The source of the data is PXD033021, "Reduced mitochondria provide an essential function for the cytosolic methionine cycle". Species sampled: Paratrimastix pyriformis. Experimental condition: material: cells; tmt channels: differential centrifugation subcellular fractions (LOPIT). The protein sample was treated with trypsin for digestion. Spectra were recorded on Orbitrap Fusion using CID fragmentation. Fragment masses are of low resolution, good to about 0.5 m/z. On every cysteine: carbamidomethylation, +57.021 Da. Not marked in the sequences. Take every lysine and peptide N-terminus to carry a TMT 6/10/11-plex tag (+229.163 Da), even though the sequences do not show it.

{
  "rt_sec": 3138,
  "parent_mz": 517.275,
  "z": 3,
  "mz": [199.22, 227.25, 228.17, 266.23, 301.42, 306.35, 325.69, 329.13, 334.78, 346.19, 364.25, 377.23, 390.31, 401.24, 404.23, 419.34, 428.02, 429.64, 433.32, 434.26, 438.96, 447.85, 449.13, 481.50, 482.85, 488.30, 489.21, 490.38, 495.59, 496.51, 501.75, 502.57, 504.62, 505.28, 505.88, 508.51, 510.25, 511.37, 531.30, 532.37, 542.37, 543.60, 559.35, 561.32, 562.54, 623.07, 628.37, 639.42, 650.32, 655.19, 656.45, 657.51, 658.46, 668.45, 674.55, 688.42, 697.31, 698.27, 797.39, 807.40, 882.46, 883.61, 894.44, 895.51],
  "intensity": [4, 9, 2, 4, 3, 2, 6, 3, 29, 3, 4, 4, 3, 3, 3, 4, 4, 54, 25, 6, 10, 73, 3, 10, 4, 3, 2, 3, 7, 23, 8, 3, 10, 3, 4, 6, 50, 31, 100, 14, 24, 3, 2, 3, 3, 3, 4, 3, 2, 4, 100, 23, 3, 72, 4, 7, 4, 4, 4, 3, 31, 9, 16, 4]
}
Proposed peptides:
- AGALNPEHPQMR, probability 0.99
Explained intensity: 68%
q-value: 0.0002
What each peak is: 531.30 is y(4) | 668.45 is y(5) | 334.78 is y(5)^2 | 797.39 is y(6) | 894.44 is y(7) | 447.85 is y(7)^2 | 504.62 is y(8)^2 | 561.32 is y(9)^2 | 542.37 is b(4) | 656.45 is b(5) | 377.23 is b(6)^2 | 882.46 is b(7) | 510.25 is b(8)^2 | 688.42 is b(11)^2 | 650.32 is y(5)-H2O | 438.96 is y(7)-H2O^2 | 639.42 is b(5)-NH3 | 501.75 is b(8)-NH3^2 or b(8)-H2O^2 | 532.37 is y(4) iso1 | 657.51 is b(5) iso1 | 883.61 is b(7) iso1 | 895.51 is y(7) iso1